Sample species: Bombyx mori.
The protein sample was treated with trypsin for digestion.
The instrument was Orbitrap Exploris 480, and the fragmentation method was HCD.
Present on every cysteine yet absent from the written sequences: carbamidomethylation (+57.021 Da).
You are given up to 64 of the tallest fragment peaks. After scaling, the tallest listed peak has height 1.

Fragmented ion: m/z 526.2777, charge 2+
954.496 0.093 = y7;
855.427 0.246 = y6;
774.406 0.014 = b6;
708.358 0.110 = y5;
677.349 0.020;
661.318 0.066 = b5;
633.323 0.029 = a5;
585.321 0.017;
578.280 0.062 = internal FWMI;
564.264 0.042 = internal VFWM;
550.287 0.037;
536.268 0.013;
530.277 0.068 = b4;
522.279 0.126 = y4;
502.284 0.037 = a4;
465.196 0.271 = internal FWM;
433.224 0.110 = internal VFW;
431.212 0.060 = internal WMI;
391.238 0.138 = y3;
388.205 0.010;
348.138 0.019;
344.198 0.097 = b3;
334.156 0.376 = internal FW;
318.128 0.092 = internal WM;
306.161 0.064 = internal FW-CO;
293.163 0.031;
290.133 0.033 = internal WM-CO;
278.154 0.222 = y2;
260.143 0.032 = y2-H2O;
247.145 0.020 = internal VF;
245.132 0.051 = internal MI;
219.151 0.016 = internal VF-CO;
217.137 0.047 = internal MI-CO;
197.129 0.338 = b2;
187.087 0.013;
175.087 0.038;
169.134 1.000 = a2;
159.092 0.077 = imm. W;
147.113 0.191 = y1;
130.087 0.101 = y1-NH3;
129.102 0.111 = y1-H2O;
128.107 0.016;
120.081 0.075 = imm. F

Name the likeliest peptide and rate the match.
PVFWMIMK
P(correct): 0.99
Other contenders: none found

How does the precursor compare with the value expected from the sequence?
Since the calculated m/z is 526.2770, the error works out to +1.3 ppm.